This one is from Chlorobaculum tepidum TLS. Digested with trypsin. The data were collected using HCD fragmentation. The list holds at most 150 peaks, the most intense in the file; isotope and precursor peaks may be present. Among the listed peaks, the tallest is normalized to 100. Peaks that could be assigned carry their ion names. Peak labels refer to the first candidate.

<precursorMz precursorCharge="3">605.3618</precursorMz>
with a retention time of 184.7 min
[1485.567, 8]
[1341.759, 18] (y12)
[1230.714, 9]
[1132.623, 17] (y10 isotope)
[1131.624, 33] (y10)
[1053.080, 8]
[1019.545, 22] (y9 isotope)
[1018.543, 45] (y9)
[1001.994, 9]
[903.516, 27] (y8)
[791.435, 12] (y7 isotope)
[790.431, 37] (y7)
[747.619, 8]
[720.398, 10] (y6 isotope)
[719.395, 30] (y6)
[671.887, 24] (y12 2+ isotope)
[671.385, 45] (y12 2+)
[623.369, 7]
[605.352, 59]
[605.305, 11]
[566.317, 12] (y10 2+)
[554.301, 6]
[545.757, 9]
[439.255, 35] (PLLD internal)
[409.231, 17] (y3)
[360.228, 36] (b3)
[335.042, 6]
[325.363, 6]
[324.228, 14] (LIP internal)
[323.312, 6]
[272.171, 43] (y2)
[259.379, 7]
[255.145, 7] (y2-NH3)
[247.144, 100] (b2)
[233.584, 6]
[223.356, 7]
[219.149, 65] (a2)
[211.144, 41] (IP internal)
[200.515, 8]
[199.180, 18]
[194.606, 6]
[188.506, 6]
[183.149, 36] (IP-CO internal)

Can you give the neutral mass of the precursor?
First m/z − 1.00728, then × 3: 1813.064 Da.

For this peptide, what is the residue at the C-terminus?
R, that is, arginine.

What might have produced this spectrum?
1. FVLIPLLDLANPVHPR	confident, 99%